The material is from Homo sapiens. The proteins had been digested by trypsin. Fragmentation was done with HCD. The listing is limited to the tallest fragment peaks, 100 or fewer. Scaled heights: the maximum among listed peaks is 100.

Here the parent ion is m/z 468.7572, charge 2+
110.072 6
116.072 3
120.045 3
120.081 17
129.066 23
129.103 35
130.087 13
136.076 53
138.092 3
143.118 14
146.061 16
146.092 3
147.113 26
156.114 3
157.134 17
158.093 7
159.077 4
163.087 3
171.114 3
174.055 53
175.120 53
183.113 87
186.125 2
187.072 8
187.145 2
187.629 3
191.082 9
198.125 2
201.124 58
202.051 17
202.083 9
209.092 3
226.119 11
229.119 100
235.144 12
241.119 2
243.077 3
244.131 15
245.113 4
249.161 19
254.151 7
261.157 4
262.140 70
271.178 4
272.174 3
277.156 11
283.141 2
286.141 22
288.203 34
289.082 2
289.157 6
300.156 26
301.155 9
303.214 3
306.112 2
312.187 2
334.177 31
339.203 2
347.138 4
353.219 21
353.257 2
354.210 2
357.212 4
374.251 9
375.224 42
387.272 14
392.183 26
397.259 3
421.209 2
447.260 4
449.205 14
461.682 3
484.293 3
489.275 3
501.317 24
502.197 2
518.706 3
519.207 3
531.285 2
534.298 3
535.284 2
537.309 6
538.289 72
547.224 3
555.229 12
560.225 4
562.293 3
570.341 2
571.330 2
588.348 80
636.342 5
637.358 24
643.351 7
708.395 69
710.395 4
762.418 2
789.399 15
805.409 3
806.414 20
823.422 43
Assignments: 129.103: y1-H2O; 130.087: y1-NH3; 136.076: imm. Y; 147.113: y1; 201.124: a2; 229.119: b2; 244.131: y2-H2O; 245.113: y2-NH3; 262.140: y2; 286.141: internal DAV; 300.156: b3; 334.177: internal AVY; 357.212: y3-H2O; 375.224: y3; 392.183: internal YLN[+0.9840]; 447.260: internal AVYL; 449.205: internal DAVY; 538.289: y4; 562.293: b5; 637.358: y5; 708.395: y6; 805.409: y7-H2O; 823.422: y7
Candidate sequences:
1) LDAVYLN[+0.9840]K (almost certain)
Modifications: deamidation on N7
Calculated monoisotopic mass: 935.4964 Da
Error: +3.7 ppm
Neutral mass: 935.500 Da